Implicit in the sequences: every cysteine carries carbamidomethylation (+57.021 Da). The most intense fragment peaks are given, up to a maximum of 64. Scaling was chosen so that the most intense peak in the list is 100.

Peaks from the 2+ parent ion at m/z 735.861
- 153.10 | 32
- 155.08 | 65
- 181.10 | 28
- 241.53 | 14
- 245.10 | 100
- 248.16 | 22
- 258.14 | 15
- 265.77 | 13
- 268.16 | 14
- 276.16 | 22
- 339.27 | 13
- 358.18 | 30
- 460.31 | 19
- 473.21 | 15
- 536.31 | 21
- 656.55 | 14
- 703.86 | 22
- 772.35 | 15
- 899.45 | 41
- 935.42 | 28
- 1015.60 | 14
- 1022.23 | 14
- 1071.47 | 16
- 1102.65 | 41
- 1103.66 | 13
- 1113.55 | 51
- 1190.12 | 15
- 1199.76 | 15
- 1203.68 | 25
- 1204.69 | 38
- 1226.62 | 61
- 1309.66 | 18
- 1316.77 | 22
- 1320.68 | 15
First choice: PM[Oxidation]IDVAEYFIEK, very likely
Chemical formula: C68H103N13O21S | Matched intensity: 52% | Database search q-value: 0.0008 | Protein match: Formimidoyltransferase-cyclodeaminase (RvY_10515-1, A0A1D1VKS3) | Protein positions: 277-288 | Neutral mass: 1469.707 Da | Residues whose order the peaks leave open: P1-M2, A6-E7, F9-I10, E11-K12
Peaks accounted for: 181.10 b(2)-CH4SO, 245.10 b(2), 258.14 y(2)-H2O, 276.16 y(2), 358.18 b(3), 473.21 b(4), 536.31 y(4), 703.86 parent-CH4SO^2, 772.35 b(7), 899.45 y(7), 935.42 b(8), 1113.55 y(9), 1226.62 y(10), 1309.66 y(11)-CH4SO

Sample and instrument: Organisms in this study: Ramazzottius varieornatus and Hypsibius exemplaris. Sample details: material: storage cells; treatment: starved 48 h. The digest was prepared with trypsin. The spectra come from Orbitrap Exploris 480, and fragmentation was by HCD.